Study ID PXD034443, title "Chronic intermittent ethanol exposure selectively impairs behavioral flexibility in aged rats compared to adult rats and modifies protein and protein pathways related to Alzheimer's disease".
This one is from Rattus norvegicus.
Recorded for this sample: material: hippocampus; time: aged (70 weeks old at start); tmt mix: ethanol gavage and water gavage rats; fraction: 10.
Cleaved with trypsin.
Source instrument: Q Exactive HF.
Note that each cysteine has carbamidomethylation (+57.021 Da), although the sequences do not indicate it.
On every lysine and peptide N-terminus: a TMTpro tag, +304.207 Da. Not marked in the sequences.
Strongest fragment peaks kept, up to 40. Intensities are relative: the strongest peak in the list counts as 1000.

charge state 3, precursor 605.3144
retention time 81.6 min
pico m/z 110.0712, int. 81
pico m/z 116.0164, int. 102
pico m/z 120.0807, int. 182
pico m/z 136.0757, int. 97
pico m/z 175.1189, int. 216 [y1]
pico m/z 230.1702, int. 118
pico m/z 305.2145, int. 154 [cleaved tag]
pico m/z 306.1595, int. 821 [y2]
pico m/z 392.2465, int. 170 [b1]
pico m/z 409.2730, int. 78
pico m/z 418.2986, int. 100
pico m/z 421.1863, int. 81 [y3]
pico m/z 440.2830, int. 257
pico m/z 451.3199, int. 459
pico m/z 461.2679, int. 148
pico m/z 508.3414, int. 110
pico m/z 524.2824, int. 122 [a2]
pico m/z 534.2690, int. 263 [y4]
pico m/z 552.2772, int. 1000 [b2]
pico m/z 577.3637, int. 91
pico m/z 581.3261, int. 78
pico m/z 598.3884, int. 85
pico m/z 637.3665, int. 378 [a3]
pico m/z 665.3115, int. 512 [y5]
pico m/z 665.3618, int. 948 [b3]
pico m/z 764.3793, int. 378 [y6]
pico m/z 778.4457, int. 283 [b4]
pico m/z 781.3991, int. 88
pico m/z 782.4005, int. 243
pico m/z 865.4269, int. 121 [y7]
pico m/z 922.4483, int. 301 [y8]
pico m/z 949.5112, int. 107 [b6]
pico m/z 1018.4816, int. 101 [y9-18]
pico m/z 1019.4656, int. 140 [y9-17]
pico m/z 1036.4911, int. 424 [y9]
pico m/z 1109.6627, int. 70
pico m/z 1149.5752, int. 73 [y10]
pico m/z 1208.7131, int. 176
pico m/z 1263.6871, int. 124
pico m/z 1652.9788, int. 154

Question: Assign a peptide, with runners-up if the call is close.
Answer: SCILNGTVMLDMR
Confidence in the match: near certain, 99%
Next best: nothing close